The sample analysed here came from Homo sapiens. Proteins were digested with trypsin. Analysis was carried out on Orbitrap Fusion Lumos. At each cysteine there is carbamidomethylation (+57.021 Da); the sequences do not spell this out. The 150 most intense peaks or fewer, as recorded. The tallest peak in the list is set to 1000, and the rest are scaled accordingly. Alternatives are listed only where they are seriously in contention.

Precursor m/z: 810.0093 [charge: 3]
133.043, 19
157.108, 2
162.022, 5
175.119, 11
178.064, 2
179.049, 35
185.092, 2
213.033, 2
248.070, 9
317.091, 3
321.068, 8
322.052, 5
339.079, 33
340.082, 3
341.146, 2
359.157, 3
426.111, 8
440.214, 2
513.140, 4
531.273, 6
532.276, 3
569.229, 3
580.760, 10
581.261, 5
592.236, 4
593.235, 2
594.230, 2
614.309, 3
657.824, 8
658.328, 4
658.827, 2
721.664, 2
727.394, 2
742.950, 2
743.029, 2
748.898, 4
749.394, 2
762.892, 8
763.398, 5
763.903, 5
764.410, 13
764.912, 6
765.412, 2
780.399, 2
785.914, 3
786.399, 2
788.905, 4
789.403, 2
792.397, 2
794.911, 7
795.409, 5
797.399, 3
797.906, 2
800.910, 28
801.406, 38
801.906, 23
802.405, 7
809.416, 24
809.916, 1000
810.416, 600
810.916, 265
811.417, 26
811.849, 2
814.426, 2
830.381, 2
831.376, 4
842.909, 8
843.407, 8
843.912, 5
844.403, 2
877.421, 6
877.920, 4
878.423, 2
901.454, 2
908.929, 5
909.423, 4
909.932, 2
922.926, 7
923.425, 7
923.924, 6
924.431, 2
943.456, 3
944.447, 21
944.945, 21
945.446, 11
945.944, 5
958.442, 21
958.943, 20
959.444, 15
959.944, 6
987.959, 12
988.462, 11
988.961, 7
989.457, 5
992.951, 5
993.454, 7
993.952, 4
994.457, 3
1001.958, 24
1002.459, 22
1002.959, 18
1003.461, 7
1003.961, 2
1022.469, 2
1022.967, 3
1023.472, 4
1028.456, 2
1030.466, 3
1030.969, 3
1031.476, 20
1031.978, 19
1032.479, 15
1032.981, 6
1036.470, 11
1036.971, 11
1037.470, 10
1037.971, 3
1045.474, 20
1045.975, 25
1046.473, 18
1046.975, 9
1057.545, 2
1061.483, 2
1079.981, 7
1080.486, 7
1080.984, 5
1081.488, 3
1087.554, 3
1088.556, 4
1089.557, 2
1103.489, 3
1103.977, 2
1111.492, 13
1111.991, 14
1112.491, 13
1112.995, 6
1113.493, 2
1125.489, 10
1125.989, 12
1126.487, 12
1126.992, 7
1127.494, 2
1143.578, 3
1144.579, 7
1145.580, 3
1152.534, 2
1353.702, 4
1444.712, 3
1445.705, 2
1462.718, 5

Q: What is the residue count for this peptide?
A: 20 residues.

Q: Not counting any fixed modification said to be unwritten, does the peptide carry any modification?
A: No, there is none to report.

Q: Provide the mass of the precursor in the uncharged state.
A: (m/z − 1.00728) × 3 = 2427.006 Da.

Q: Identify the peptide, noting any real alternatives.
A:
1. RPTCVISSCPRPLCCASSCC (prob. 99%)

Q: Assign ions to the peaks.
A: 133.043 = imm. C(cam) | 179.049 = y1 | 321.068 = y2-H2O | 339.079 = y2 | 340.082 = y2 13C | 426.111 = y3 | 513.140 = y4 | 614.309 = b5 | 657.824 = b11++ | 658.328 = b11++ 13C | 658.827 = b11++ 13C2 | 727.394 = b6 | 762.892 = b13++ | 763.398 = b13++ 13C | 763.903 = b13++ 13C2 | 797.399 = b7-NH3 | 814.426 = b7 | 842.909 = b14++ | 843.407 = b14++ 13C | 843.912 = b14++ 13C2 | 901.454 = b8 | 922.926 = b15++ | 923.425 = b15++ 13C | 923.924 = b15++ 13C2 | 924.431 = b15++ 13C3 | 958.442 = b16++ | 958.943 = b16++ 13C | 959.444 = b16++ 13C2 | 959.944 = b16++ 13C3 | 992.951 = b17-H2O++ | 993.454 = b17-H2O++ 13C | 993.952 = b17-H2O++ 13C2 | 994.457 = b17-H2O++ 13C3 | 1001.958 = b17++ | 1002.459 = b17++ 13C | 1002.959 = b17++ 13C2 | 1003.461 = b17++ 13C3 | 1036.470 = b18-H2O++ | 1036.971 = b18-H2O++ 13C | 1037.470 = b18-H2O++ 13C2 | 1037.971 = b18-H2O++ 13C3 | 1045.474 = b18++ | 1045.975 = b18++ 13C | 1046.473 = b18++ 13C2 | 1046.975 = b18++ 13C3 | 1061.483 = b9 | 1125.489 = b19++ | 1125.989 = b19++ 13C | 1126.487 = b19++ 13C2 | 1126.992 = b19++ 13C3

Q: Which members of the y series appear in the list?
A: y1, y2, y3 and y4.

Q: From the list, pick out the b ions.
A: b5, b6, b7, b8, b9, b11, b13, b14, b15, b16, b17, b18 and b19.

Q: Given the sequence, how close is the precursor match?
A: Since the calculated m/z is 810.0087, the error works out to +0.7 ppm.

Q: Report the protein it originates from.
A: Keratin-associated protein 4-9 (KRTAP4-9, Q9BYQ8), residues 191 to 210 (other genes whose proteins hold it: 1).